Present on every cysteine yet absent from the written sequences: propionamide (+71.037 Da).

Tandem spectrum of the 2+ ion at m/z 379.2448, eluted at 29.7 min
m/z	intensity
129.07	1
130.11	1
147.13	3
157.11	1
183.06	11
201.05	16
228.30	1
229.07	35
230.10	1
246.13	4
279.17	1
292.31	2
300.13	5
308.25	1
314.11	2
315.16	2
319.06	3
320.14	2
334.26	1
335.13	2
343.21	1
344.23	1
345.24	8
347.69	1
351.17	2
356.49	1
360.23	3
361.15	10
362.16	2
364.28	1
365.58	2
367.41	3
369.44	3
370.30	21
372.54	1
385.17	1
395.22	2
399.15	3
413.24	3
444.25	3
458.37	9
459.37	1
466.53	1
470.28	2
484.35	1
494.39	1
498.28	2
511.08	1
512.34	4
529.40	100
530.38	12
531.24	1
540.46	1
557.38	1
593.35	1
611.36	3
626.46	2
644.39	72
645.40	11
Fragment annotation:
m/z 147.13: y_1
m/z 201.05: a_2
m/z 229.07: b_2
m/z 246.13: y_2
m/z 300.13: b_3
m/z 345.24: y_3
m/z 370.30: parent-H2O^2+
m/z 413.24: b_4
m/z 458.37: y_4
m/z 459.37: y_4 isotope
m/z 529.40: y_5
m/z 530.38: y_5 isotope
m/z 611.36: b_6
m/z 626.46: y_6-H2O
m/z 644.39: y_6
m/z 645.40: y_6 isotope
Putative IDs:
1) IDALVVK | 99%
Formula: C35H64N8O10; Precursor error: +0.7 ppm; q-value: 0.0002; Precursor neutral mass: 756.475 Da; Order taken from the database: none

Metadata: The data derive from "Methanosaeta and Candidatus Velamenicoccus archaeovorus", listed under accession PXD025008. Experimental condition: run type: fraction series; organism: Methanosaeta and Candidatus Velamenicoccus archaeovorus (enrichment culture); material: cells; medium: methanogenic medium with limonene as carbon source; extract: 10 000 S pellet (10kS cells); fraction: gel slice 02. Proteolysis: trypsin. The instrument in this experiment was LTQ Orbitrap Velos; ions were fragmented by CID. The fragment scans are low resolution (about ±0.5 m/z).